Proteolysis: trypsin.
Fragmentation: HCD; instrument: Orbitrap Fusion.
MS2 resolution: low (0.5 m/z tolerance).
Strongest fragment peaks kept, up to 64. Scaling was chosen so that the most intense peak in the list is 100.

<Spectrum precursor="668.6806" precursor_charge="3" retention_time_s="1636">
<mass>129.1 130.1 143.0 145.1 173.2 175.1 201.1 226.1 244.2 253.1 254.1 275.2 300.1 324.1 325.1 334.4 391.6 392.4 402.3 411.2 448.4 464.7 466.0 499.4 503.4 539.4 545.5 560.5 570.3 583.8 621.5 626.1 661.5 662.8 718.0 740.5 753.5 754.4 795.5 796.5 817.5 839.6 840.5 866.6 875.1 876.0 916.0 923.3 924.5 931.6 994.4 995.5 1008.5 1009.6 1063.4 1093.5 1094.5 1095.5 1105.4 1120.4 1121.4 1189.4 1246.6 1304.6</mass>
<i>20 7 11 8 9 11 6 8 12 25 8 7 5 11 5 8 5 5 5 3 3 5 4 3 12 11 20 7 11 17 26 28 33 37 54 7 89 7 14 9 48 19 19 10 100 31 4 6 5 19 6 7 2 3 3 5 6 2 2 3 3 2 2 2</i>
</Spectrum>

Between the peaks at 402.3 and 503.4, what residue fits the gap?
Delta = 101.1; match: threonine (T) (residue mass 101.0).

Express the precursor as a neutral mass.
2003.020 Da, which is the difference m/z − 1.00728 multiplied by 3.

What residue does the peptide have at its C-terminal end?
Arginine (R)

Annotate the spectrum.
143.0: b2, 145.1: y2²⁺, 175.1: y1, 402.3: y3, 499.4: b5, 503.4: y4, 545.5: y14³⁺, 570.3: b6, 583.8: y15³⁺, 621.5: y16³⁺, 661.5: y11²⁺, 662.8: parent-H2O³⁺, 718.0: y12²⁺, 753.5: y13²⁺, 817.5: y14²⁺, 875.1: y15²⁺, 931.6: y16²⁺, 1120.4: y9, 1121.4: y9 isotope

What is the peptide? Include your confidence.
* AAIDKALSNNMTRDTLNR (99%)

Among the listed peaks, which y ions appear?
y1, y2, y3, y4, y9, y11, y12, y13, y14, y15 and y16.

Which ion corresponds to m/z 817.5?
The identity of the m/z 817.5 peak is y14²⁺: the last 14 residues (KALSNNMTRDTLNR), charge 2+.

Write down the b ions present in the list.
b2, b5 and b6.

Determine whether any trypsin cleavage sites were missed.
2 missed, following K5 and R13.